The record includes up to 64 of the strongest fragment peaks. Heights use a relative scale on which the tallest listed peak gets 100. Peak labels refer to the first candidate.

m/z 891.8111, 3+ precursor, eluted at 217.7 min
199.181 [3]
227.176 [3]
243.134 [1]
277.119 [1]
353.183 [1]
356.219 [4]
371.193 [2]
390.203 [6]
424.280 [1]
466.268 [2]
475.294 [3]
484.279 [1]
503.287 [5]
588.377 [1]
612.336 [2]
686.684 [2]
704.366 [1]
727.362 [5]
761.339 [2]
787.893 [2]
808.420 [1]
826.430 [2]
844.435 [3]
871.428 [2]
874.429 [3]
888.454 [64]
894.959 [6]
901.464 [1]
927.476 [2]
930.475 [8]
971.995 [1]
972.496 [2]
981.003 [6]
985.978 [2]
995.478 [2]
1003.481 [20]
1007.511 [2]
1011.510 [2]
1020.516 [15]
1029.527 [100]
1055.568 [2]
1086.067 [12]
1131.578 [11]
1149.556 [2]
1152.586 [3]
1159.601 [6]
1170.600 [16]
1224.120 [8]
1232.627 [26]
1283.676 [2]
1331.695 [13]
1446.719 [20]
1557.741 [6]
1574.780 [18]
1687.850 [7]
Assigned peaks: [(704.37, "y6+"), (888.45, "y8+"), (1003.48, "y9+"), (1131.58, "y10+"), (1232.63, "y11+"), (1331.70, "y12+"), (1446.72, "y13+"), (1574.78, "y14+"), (787.89, "y14++"), (1687.85, "y15+"), (844.44, "y15++"), (894.96, "y16++"), (930.48, "y17++"), (981.00, "y18++"), (1029.53, "y19++"), (1086.07, "y20++"), (1159.60, "y21++"), (1224.12, "y22++"), (227.18, "b2+"), (356.22, "b3+"), (503.29, "b4+"), (871.43, "y8-NH3+"), (1557.74, "y14-NH3+"), (972.00, "y18-H2O++"), (972.50, "y18-NH3++"), (1020.52, "y19-H2O++"), (199.18, "a2+"), (475.29, "a4+"), (243.13, "internal LE"), (277.12, "internal EF"), (371.19, "internal PTAT"), (390.20, "internal LEF"), (484.28, "internal PTATL"), (612.34, "internal PTATLQ")]
Best hit: ILEFLPTATLQDVTKDPSTQNSVR - almost certain, 99%
Formula: C117H193N31O40
Theoretical neutral mass: 2672.4021 Da
Matched intensity: 87%
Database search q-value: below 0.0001
Protein's organism: Toxoplasma gondii
Neutral mass: 2672.411 Da
Residues the ladder does not order: P17-S18, T19-R24

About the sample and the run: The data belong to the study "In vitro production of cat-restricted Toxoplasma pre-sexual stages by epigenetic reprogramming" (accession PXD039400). The study's record names Homo sapiens and Toxoplasma gondii RH. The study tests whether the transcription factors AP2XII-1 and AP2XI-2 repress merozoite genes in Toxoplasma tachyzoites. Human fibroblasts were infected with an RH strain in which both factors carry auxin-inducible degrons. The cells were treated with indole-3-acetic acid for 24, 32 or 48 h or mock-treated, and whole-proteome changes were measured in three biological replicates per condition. The digest was prepared with trypsin. The mass spectrometer was Q Exactive HF.